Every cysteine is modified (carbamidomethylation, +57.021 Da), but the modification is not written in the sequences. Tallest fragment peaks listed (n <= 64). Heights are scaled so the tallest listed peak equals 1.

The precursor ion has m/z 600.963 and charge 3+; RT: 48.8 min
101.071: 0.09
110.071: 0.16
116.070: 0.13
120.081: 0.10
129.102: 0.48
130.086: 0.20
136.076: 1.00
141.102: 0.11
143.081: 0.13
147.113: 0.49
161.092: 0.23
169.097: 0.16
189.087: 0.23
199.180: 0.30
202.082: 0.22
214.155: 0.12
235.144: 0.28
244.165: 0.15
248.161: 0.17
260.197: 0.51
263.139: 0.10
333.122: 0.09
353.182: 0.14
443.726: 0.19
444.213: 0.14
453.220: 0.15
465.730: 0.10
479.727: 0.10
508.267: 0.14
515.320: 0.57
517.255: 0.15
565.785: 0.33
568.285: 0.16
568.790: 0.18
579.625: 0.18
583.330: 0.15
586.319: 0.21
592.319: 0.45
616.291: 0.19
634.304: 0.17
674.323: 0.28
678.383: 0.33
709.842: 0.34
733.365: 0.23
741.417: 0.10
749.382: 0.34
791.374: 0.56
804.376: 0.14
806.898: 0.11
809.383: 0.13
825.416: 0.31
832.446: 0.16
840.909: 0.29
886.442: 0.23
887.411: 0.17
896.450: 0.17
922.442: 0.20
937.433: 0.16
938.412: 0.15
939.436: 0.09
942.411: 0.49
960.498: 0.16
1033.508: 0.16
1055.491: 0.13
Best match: STTDKAEATAM[Oxidation]YPGITK
Certainty: high, 99%
PTMs: oxidation on M11
Monoisotopic mass: 1799.8611 Da
Matched intensity: 36%
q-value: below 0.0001
Source protein: Small ribosomal subunit protein bS20 (rpsT, A0A3E4IPG9)
Neutral mass: 1799.867 Da
Fragment ions:
m/z 147.113: y1 +K
m/z 248.161: y2 +T
m/z 515.320: y5 +PGI
m/z 678.383: y6 +Y
m/z 825.416: y7 +M[Oxidation]
m/z 896.450: y8 +A
m/z 806.898: y15^2+
m/z 189.087: b2 +ST
m/z 804.376: b8
m/z 453.220: b9^2+ +T
m/z 129.102: y1-H2O
m/z 130.086: y1-NH3
m/z 116.070: y2-NH3^2+
m/z 887.411: b9-H2O
m/z 444.213: b9-H2O^2+
m/z 479.727: b10-H2O^2+
m/z 161.092: a2
m/z 579.625: p-CH4SO^3+
m/z 136.076: imm. Y
Further peaks fit a co-eluting peptide: APFHYGPGDIK [z=2] - b2 169.097, y2 260.197, y6 586.319, b5 616.291, y7 749.382, y8 886.442, b9 942.411, y9 1033.508, b10 1055.491

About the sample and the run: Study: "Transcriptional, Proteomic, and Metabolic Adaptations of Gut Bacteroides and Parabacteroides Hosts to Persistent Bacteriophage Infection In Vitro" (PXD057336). Protein cleavage by trypsin. Peptides were fragmented with HCD and the spectra were recorded on Orbitrap Exploris 480.